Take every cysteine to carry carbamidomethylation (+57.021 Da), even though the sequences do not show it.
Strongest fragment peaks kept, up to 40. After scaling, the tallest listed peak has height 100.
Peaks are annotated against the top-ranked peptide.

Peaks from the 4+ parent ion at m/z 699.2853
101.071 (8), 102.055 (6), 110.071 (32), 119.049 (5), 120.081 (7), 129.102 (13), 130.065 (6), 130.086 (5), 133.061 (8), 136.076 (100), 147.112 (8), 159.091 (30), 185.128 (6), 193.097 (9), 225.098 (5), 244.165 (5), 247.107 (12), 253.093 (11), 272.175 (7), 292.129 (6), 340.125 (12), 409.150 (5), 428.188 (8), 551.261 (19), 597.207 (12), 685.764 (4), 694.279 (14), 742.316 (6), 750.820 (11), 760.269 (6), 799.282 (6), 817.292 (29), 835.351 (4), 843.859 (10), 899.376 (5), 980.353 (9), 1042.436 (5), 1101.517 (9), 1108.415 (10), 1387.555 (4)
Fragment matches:
- 133.06: y1
- 428.19: y4
- 1042.44: y9
- 1387.56: y12
- 694.28: y12++
- 750.82: y13++
- 843.86: y14++
- 253.09: b2
- 340.13: b3
- 597.21: b5
- 760.27: b6
- 817.29: b7
- 409.15: b7++
- 980.35: b8
- 1108.42: b9
- 685.76: y12-NH3++
- 899.38: y15-NH3++
- 799.28: b7-H2O
- 225.10: a2
- 292.13: int(YQ)
- 101.07: imm. Q
- 102.06: imm. E
- 110.07: imm. H
- 136.08: imm. Y
- 159.09: imm. W
What it could be:
1. DHSPCYGYQWLSEEHQDAYHSAN (confidence 0.99)
Modifications: only the fixed ones
Chemical formula: C121H160N34O42S
Theoretical neutral mass: 2793.1150 Da
Error: -1.0 ppm
Share of listed intensity explained: 75%
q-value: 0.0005
Observed mass: 2793.112 Da
Order not fixed by the main ion series: D1-H2, P4-C5, S12-E14, H15-Y19, H20-A22

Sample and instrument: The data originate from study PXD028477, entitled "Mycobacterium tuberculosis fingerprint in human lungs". Species in the dataset: Homo sapiens and Mycobacterium tuberculosis H37Rv. Experimental condition: material: exhaled breath condensate; extract: total protein, trypsin digest. The peptides result from digestion with trypsin. Data were collected on Q Exactive HF-X.